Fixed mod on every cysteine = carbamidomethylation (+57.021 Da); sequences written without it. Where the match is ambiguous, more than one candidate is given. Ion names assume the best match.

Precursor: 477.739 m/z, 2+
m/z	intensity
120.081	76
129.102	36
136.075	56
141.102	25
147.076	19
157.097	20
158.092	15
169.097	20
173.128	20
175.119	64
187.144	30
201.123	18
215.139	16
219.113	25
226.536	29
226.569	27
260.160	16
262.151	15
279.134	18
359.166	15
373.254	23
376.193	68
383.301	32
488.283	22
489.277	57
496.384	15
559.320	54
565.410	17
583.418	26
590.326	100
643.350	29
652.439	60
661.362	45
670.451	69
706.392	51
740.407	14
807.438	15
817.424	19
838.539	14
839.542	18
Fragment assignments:
- y1 +R, 175.119
- y3 +VV, 373.254
- y4 +D, 488.283
- y5 +A, 559.320
- y6 +F, 706.392
- y7 +T, 807.438
- y1-NH3, 158.092
- imm F, 120.081
Sequence: M(+15.99)TFADVVR 0.99
Modifications: oxidation on M1
Molecular formula: C41H67N11O13S
Organism: Fervidobacterium changbaicum
Observed mass: 953.463 Da
Stretches of unproven order: none

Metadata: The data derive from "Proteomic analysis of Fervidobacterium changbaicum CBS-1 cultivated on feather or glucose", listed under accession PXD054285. Material from Fervidobacterium changbaicum was analysed. Comparative shotgun proteomics of the thermophilic bacterium Fervidobacterium changbaicum CBS-1 grown anaerobically on chicken feather or glucose as sole carbon source. Cellular proteome and exoproteome were analysed to find enzymes involved in feather keratin degradation. Experimental condition: strain: CBS-1; genome: CP026721. The protease used was trypsin. Analysis was carried out on Orbitrap Exploris 480.